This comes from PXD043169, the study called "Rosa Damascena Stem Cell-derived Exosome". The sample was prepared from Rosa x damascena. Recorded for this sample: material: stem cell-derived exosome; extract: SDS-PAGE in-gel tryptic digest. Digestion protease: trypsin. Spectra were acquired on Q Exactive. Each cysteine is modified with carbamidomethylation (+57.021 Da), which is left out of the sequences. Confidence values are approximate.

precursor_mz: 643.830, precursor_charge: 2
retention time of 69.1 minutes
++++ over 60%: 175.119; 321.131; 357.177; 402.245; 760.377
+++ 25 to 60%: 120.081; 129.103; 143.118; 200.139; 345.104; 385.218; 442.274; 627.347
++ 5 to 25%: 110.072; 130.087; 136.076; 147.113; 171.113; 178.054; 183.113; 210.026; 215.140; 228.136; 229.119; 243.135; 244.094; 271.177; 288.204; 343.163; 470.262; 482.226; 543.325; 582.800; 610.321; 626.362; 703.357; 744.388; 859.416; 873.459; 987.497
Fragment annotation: {"y1 +R": 175.119, "y2 +L": 288.204, "y4 +PG": 442.274, "y5 +T": 543.325, "y6 +C": 703.357, "y7 +G": 760.377, "y8 +L": 873.459, "y9 +N": 987.497, "b2 +GI": 171.113, "y2-17": 271.177, "a2": 143.118, "internal-IEN": 357.177, "internal-IENL": 470.262}
Candidate sequences:
1. GIENLGCTPGLR: 99%
Elemental formula: C53H91N17O18S
Share of listed intensity explained: 39%
Source protein: Putative SGNH hydrolase-type esterase domain-containing protein (RchiOBHm_Chr7g0228391, A0A2P6PEV4)
Observed mass: 1285.645 Da
Stretches of unproven order: G1-I2, P9-G10